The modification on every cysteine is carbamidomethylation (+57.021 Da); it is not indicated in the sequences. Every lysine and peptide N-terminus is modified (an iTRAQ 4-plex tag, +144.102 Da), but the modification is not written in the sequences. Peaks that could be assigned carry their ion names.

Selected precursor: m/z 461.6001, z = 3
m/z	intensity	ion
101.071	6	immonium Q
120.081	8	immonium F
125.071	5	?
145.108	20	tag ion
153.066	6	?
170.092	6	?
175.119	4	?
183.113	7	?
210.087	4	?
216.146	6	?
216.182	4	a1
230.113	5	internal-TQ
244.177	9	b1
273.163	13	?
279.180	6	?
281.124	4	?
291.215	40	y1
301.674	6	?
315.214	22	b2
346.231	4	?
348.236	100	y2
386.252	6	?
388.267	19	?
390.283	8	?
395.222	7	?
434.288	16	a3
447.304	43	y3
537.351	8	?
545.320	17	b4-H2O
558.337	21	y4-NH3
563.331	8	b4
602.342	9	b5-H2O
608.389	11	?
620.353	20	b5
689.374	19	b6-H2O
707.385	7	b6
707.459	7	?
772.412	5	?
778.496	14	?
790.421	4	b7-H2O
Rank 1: VAFTGSTQVGK
Conf.: 0.99
Mods: only the fixed ones
Formula: C56[13C]6H103N15[15N]2O18
Calculated monoisotopic mass: 1381.7809 Da
Mass error: -1.8 ppm
Matched intensity: 71%
Bond coverage: 8 of 10
Protein match: Aldehyde dehydrogenase 1A1 (Aldh1a1, P24549)
Location: 242-252
Neutral mass: 1381.778 Da

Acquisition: The sample derives from Mus musculus. Conditions of this sample: material: sperm; itraq mix: Cmtm4 knockout and wild type. Digestion of the proteins employed trypsin. For these measurements the instrument was Q Exactive.